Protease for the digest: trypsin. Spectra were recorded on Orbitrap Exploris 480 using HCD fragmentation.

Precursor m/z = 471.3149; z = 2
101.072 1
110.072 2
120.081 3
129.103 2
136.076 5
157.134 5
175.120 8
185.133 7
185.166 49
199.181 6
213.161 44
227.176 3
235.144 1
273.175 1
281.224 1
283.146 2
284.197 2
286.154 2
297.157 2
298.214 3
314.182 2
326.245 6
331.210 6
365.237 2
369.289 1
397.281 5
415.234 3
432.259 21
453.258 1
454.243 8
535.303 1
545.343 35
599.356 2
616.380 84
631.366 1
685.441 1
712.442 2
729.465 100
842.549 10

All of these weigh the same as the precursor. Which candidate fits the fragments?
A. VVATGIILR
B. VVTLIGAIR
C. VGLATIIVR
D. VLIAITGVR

Candidate D. b and y ions matched: 2 for A, 2 for B, 2 for C and 12 for D.

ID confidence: near certain
Interpreted peaks:
y1 175.120
y3 331.210
y4 432.259
y5 545.343
y5(2+) 273.175
y6 616.380
y7 729.465
y7(2+) 365.237
y8 842.549
b2 213.161
b3 326.245
b4 397.281
y3-NH3 314.182
y4-NH3 415.234
y6-NH3 599.356
y7-NH3 712.442
a2 185.166
a4 369.289
int. LI-CO 199.181
int. LI 227.176
int. LIA 298.214